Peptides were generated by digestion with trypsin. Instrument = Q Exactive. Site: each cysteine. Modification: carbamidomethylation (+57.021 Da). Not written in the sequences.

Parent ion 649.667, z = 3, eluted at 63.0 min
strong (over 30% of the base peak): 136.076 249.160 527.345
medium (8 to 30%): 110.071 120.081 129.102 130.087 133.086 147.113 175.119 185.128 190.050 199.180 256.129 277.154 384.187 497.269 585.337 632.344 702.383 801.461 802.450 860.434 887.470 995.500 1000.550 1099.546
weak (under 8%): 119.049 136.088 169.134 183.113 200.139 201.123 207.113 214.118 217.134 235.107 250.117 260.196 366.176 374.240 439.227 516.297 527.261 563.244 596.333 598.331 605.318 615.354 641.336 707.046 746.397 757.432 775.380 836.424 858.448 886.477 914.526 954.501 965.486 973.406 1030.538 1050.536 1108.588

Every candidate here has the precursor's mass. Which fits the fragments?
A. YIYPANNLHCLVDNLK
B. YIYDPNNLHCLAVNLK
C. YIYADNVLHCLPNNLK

The answer is C.

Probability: 0.99
Assignments: 110.071: imm. H, 129.102: y1-18, 130.087: y1-17, 136.076: imm. Y, 147.113: y1, 249.160: a2, 260.196: y2, 277.154: b2, 374.240: y3, 439.227: int(LPNN), 585.337: y5, 858.448: y7, 995.500: y8, 1108.588: y9